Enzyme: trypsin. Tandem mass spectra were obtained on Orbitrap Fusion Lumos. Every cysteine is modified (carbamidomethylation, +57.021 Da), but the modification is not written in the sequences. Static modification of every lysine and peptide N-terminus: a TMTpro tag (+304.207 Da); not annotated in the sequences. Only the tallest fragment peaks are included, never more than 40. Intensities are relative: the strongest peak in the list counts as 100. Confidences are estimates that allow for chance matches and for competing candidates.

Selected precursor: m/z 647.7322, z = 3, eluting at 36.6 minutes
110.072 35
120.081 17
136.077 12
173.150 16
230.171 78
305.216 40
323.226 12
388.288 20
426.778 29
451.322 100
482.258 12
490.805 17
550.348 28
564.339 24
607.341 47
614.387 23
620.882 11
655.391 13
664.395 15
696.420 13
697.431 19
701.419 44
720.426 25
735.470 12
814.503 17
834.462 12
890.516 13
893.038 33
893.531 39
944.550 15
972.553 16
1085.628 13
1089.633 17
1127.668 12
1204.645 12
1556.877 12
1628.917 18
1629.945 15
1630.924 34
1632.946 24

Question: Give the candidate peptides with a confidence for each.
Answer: KDAGFLSYK
Match confidence: 0.90

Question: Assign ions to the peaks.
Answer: 120.081 [imm(F)], 136.077 [imm(Y)], 305.216 [tag ion], 426.778 [b2 2+], 451.322 [y1], 490.805 [b4 2+], 564.339 [b5 2+], 614.387 [y2], 620.882 [b6 2+], 655.391 [b7-H2O 2+], 664.395 [b7 2+], 701.419 [y3], 814.503 [y4], 944.550 [y5-NH3], 1089.633 [y7], 1127.668 [b5], 1204.645 [y8]
Apparently also in the isolation window: TSNLNEELGQVK/3 at m/z 647.37, with 607.341 [b3], 720.426 [b4], 735.470 [y4], 834.462 [b5]